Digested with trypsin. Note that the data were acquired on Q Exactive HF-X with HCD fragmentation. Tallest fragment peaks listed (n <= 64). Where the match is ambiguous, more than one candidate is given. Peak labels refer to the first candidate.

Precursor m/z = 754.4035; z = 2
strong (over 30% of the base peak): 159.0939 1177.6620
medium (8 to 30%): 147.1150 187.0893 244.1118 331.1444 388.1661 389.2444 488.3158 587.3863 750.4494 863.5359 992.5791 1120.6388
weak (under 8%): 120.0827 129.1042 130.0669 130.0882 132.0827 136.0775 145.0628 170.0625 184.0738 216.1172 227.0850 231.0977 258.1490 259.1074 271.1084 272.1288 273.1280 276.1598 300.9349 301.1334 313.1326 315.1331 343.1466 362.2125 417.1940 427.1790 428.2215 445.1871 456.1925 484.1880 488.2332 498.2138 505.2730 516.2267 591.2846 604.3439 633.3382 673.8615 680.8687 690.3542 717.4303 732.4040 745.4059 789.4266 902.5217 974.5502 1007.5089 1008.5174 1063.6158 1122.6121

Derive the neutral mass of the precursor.
Mass (neutral) 1506.792 Da, computed as (m/z − 1.00728) × 2.

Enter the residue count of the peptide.
It has 14 residues.

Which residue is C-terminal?
That is lysine (K).

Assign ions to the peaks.
147.1150  y1 +K
276.1598  y2 +E
389.2444  y3 +L
488.3158  y4 +V
587.3863  y5 +V
750.4494  y6 +Y
863.5359  y7 +L
992.5791  y8 +E
1063.6158  y9 +A
1120.6388  y10 +G
1177.6620  y11 +G
145.0628  b2 +SG
331.1444  b3 +W
388.1661  b4 +G
445.1871  b5 +G
516.2267  b6 +A
129.1042  y1-H2O
130.0882  y1-NH3
258.1490  y2-H2O
673.8615  y12-NH3²⁺
313.1326  b3-H2O
427.1790  b5-H2O
498.2138  b6-H2O
417.1940  a5
488.2332  a6
216.1172  internal GW-CO
244.1118  internal GW
301.1334  internal GWG
315.1331  internal GGAE
362.2125  internal YVV
505.2730  internal ELYV
136.0775  Imm-Y
159.0939  Imm-W

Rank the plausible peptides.
SGWGGAELYVVLEK
Certainty: 99%

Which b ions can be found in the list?
b2, b3, b4, b5 and b6.

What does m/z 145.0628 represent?
The ion observed at m/z 145.0628 is b2. It represents the first 2 residues (SG), charge 1+.

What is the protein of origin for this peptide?
DUF2829 domain-containing protein (CKN69_03220, A0A2R7ZQX8, Carnobacterium divergens), residues 19 to 32.